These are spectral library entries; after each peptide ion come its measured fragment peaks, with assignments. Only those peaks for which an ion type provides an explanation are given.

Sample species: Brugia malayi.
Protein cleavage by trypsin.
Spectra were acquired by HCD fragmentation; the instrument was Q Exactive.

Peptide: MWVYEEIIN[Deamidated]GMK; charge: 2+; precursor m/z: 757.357
102.0549 7 imm. E
104.0527 41 imm. M
129.1018 21 y1-H2O
130.0857 23 y1-NH3
136.0751 55 imm. Y
147.1121 25 y1
159.0909 39 imm. W
235.1429 16 internal VY-CO
241.0803 5 internal EE-H2O
259.0912 15 internal EE
263.1379 7 internal VY
265.1172 13 internal YE-CO
278.1513 8 y2
290.1306 100 a2
293.1116 23 internal YE
318.1254 87 b2
335.1731 27 y3
372.1745 5 internal EEI
392.1791 5 internal VYE
417.1937 18 b3
422.1541 17 internal YEE
432.1888 7 y4-H2O
433.1729 5 y4-NH3
450.1994 47 y4
521.2211 5 internal VYEE
563.2836 16 y5
676.3680 8 y6
805.4091 11 y7
934.4520 17 y8
1097.5127 42 y9
1196.5814 36 y10
P(correct): 99%

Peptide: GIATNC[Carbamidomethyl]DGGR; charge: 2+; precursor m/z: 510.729
112.0868 10 imm. R-NH3
133.0428 5 imm. C(cam)
143.1175 100 a2
145.0967 9 internal AT-CO
155.0811 3 internal AT-H2O
158.0919 21 y1-NH3
171.1123 34 b2
173.0915 10 internal AT
175.1184 27 y1
215.1133 4 y2-NH3
216.0970 5 internal TN
232.1397 6 y2
242.1490 10 b3
272.1347 6 y3-NH3
289.1609 65 y3
339.6338 4 y6²⁺
386.1766 4 y4-H2O
387.1607 6 y4-NH3
404.1873 23 y4
416.6704 7 y8-H2O²⁺
425.6758 7 y8²⁺
501.7234 6 precursor-H2O²⁺
547.1923 3 y5-NH3
564.2177 19 y5
661.2344 5 y6-NH3
678.2598 18 y6
779.3077 23 y7
832.3322 6 y8-H2O
850.3435 28 y8
P(correct): 99%

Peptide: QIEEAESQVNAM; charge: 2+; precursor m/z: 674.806
101.0711 53 a1
102.0551 90 imm. E
104.0530 23 imm. M
150.0580 100 y1
214.1544 71 a2
221.0949 58 y2
224.1388 42 b2-H2O
225.1229 34 b2-NH3
242.1493 25 b2
312.1183 33 internal EEA-H2O
330.1284 28 internal EEA
335.1370 19 y3
353.1807 27 b3-H2O
354.1645 35 b3-NH3
482.2231 35 b4-H2O
483.2057 33 b4-NH3
500.2377 25 b4
553.2603 31 b5-H2O
554.2424 22 b5-NH3
571.2706 28 b5
682.3021 30 b6-H2O
700.3138 48 b6
769.3362 18 b7-H2O
897.3923 31 b8-H2O
915.4035 46 b8
1014.4716 18 b9
P(correct): 99%